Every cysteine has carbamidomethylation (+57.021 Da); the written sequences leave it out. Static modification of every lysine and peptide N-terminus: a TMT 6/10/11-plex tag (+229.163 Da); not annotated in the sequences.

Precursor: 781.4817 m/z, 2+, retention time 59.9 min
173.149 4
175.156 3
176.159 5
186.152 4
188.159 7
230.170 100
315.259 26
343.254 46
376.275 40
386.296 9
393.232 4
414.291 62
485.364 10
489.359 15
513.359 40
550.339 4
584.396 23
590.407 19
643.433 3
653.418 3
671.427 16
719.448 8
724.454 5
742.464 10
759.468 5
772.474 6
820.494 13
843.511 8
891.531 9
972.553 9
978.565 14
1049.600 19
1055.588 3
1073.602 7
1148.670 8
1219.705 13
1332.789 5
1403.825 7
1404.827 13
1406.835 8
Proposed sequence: LAVASATETLK
Assignment confidence: 99%
Mods: only the fixed ones
Calculated monoisotopic mass: 1560.9493 Da
Mass error: -0.3 ppm
Explained intensity: 89%
Bonds covered: 10 of 10
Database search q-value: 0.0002
Protein match: DnaJ heat shock protein family (Hsp40) member C13 (Dnajc13, D4AFX7)
Protein positions: 1626-1636
Measured neutral mass: 1560.949 Da
Residues the ladder does not order: none
Explained peaks: tag ion = 230.170; a(1) = 315.259; b(1) = 343.254; y(1) = 376.275; a(2) = 386.296; b(2) = 414.291; a(3) = 485.364; y(2) = 489.359; b(3) = 513.359; b(4) = 584.396; y(3) = 590.407; a(5) = 643.433; b(5)-18 = 653.418; b(5) = 671.427; y(4) = 719.448; b(6)-18 = 724.454; b(6) = 742.464; prec-18^2+ = 772.474; y(5) = 820.494; b(7) = 843.511; y(6) = 891.531; b(8) = 972.553; y(7) = 978.565; y(8) = 1049.600; b(9)-18 = 1055.588; b(9) = 1073.602; y(9) = 1148.670; y(10) = 1219.705

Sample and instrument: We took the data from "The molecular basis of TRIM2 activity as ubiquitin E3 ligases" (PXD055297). The study's record names Homo sapiens and Mus musculus. Proteins were subjected to digestion with trypsin. Ions fragmented via HCD.